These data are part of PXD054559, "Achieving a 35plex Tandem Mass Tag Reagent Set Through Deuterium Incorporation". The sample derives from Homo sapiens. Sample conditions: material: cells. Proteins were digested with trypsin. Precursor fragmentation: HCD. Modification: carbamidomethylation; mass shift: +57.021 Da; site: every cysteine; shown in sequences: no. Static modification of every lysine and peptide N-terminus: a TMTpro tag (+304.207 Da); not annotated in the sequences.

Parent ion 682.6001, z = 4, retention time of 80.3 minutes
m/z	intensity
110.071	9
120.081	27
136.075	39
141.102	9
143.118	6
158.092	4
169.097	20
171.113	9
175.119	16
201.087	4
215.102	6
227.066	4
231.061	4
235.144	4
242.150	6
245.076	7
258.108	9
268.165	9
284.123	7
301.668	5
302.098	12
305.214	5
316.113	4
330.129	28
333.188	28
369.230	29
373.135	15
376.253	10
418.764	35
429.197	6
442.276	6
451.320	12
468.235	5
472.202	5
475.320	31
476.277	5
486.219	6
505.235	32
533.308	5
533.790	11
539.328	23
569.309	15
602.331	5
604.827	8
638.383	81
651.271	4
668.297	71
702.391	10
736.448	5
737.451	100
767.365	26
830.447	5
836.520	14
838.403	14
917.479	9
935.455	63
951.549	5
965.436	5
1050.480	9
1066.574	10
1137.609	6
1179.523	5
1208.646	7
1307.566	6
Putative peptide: AVYVVDDAAVLGAEDPAVYGDSAR
Est. probability: 0.99
Chemical formula: C114[13C]7H188N28[15N]2O41
Precursor mass error: -0.4 ppm
Intensity explained: 75%
Source protein: Protein KTI12 homolog (KTI12, Q96EK9)
Location: 31-54
Observed mass: 2726.371 Da
Order not shown by the fragments: V10-A13, G20-D21, S22-A23
Assigned peaks:
136.08: immonium Y
141.10: int PA-CO
143.12: int AV-CO
158.09: y_1-NH3
169.10: int PA
171.11: int AV
175.12: y_1
201.09: int AE
215.10: int VD
227.07: int ED-H2O
231.06: int DD
242.15: int AAV
245.08: int ED
258.11: int DAA
268.17: int PAV
284.12: int DPA
302.10: int DDA
305.21: intact tag
316.11: int AED
330.13: int VDD
333.19: y_3
373.14: int DDAA
376.25: b_1
429.20: int VVDD
468.24: y_9++
475.32: b_2
505.24: y_5
638.38: b_3
651.27: y_6-NH3
668.30: y_6
737.45: b_4
767.37: y_7
836.52: b_5
838.40: y_8
935.46: y_9
951.55: b_6
1050.48: y_10
1066.57: b_7
1137.61: b_8
1179.52: y_11
1208.65: b_9